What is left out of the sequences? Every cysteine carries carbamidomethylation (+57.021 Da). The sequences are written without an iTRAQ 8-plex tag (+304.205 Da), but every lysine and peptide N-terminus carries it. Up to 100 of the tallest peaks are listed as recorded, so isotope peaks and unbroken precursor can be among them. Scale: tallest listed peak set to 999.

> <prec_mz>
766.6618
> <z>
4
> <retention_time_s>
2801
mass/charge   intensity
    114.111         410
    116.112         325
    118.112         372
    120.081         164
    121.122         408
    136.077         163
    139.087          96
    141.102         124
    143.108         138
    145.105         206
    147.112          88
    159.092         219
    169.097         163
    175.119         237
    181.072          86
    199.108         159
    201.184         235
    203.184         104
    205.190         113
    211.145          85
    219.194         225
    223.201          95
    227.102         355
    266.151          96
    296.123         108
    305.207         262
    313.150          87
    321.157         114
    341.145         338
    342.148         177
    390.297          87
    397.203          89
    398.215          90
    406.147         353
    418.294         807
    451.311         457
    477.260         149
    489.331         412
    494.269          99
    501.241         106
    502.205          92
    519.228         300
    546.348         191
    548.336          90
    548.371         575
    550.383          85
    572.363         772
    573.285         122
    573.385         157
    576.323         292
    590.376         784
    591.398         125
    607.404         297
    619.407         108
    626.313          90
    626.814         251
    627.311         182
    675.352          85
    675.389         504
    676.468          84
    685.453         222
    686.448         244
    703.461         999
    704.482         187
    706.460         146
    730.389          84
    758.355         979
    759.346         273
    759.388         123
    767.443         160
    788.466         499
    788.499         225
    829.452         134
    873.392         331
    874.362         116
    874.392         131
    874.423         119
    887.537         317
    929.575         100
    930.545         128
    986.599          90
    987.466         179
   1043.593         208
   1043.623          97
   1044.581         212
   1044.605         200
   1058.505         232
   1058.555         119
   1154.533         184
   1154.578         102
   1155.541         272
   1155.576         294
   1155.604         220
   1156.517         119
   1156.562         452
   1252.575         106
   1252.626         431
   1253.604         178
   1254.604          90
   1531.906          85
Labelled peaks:
451.311,y1
550.383,y2
607.404,y3
706.460,y4
477.260,b2
576.323,b3
675.389,b4
788.466,b5
887.537,b6
986.599,b7
590.376,y3-NH3
548.336,a3
159.092,imm. W
305.207,whole tag
114.111,reporter ion
116.112,reporter ion
118.112,reporter ion
121.122,reporter ion
Candidate: GDVVLVVPSDSEADQDAGWLVGVK
ID confidence: 90%
PTMs: only the fixed ones; Calculated mass: 3062.6386 Da; Precursor error: -6.7 ppm; Explained intensity: 25%; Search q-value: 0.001; From protein: Amphiphysin (AMPH, A0ABI7X3D8); Position in protein: 1209-1232; Organism: Felis catus; Neutral mass: 3062.618 Da

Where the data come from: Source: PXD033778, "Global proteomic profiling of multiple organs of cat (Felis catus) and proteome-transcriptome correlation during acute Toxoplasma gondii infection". Species of origin: Felis catus. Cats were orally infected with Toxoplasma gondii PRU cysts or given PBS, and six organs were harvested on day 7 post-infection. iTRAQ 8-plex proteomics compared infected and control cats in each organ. Sample details: time: 7 days post-infection. The protein sample was treated with trypsin for digestion. Note that the instrument was TripleTOF 5600.